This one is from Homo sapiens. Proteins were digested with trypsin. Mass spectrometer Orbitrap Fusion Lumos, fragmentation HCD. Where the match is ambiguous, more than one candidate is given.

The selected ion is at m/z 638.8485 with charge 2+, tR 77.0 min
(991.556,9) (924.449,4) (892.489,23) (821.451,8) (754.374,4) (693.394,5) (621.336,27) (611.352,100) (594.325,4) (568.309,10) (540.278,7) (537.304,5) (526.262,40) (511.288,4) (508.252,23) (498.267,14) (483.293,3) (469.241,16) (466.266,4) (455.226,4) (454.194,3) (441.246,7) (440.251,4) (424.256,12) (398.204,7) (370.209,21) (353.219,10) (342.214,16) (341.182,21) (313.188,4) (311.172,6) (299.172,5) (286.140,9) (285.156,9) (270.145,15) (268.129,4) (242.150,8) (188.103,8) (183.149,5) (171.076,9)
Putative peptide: GDIVAQELLYR
Confidence: probable, 85%
Intensity explained: 12%
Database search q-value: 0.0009
Taxon: Homo sapiens
Peak annotations: b3-H2O = 268.13; b3 = 286.14; y5 = 693.39; y6 = 821.45; y7 = 892.49; y8 = 991.56